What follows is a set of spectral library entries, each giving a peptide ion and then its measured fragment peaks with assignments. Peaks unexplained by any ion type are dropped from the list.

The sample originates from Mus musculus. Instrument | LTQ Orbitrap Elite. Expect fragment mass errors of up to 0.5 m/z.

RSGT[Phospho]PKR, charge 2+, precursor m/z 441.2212
```
158.09:80 <y1-NH3>
175.08:316 <y1>
227.14:94 <b2-NH3>
244.19:72 <b2>
273.36:142 <a3>
286.15:70 <y2-NH3>
303.23:88 <y2>
382.30:298 <y3-H2O>
432.25:1000 <prec-H2O^2>
481.26:302 <b5-H3PO4>
581.30:78 <y4>
609.28:408 <b6-H3PO4>
610.29:180 <b6-H3PO4 13C>
627.29:279 <y6-H3PO4>
628.30:91 <y6-H3PO4 13C>
```
Match confidence: 90%

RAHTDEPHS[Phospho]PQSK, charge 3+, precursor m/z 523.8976
```
216.17:51 <y2-H2O>
234.18:114 <y2>
291.23:169 <b5^2>
333.26:127 <y6-H3PO4^2>
355.75:152 <b6^2>
365.22:96 <b3>
373.16:105 <y6-H2O^2>
381.97:693 <y6^2 or y7-H3PO4^2>
404.20:72 <b7^2>
430.87:1000 <y7^2>
441.24:64 <y4-H2O>
446.30:240 <y8-H3PO4^2 or b11^3>
459.23:659 <y4>
460.18:151 <y4 13C>
528.27:109 <y5-H3PO4>
529.23:42 <y5-H3PO4 13C>
563.24:60 <b5-H2O>
581.25:869 <b5>
582.22:270 <b5 13C>
619.83:190 <b11-H3PO4^2>
626.21:105 <y5>
627.20:52 <y5 13C>
665.25:59 <y6-H3PO4>
669.15:205 <b11^2>
672.16:114 <y11^2>
703.50:183 <b12-H2O^2>
710.25:932 <b6>
711.23:323 <b6 13C>
763.22:59 <y6>
860.37:57 <y7>
```
Match confidence: 99%

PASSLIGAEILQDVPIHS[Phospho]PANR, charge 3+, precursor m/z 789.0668
```
456.28:262 <b5>
457.29:340 <y4>
569.36:376 <b6>
698.28:219 <b14^2 or y19-H2O^3>
721.63:302 <y13-H3PO4^2>
746.51:391 <b15^2>
870.81:528 <y15^2>
873.57:205 <y8-H3PO4>
939.58:159 <b10>
963.18:188 <y18-H3PO4^2>
971.51:578 <y8>
1012.27:271 <y18^2>
1052.66:170 <b11>
1055.82:202 <y19^2>
1099.38:1000 <y20^2>
1134.85:173 <y21^2>
1295.65:278 <b13>
1296.83:159 <b13 13C>
```
Match confidence: 99%

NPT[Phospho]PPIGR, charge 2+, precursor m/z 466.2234
```
195.12:65 <b2-NH3>
212.10:74 <b2>
232.17:38 <y2>
295.11:87 <b3-H3PO4>
311.81:414 <y6-H3PO4^2>
375.10:37 <b3-H2O>
376.20:39 <b3-NH3>
393.11:392 <b3>
394.07:123 <b3 13C>
409.19:748 <y7^2>
539.31:1000 <y5>
540.27:316 <y5 13C>
622.31:56 <y6-H3PO4>
720.29:80 <y6>
```
Match confidence: 99%

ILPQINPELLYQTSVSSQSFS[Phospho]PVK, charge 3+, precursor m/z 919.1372
```
510.18:248 <y4>
565.40:128 <b5>
657.22:160 <y5>
679.36:268 <b6>
680.33:134 <b6 13C>
731.81:152 <y13^2>
744.31:417 <y6>
745.32:148 <y6 13C>
762.46:127 <b13^2>
905.32:360 <b8>
906.44:261 <b8 13C>
959.32:385 <y8>
960.35:201 <y8 13C>
1018.65:189 <b9>
1019.61:146 <b9 13C>
1046.40:1000 <y9>
1047.42:372 <y9 13C>
1050.55:313 <b19^2>
1131.58:206 <b10>
1132.65:126 <b10 13C>
1145.39:212 <y10>
1232.41:169 <y11>
1265.56:731 <y22^2>
1333.54:144 <y12>
1334.71:125 <y12 13C>
```
Match confidence: 98%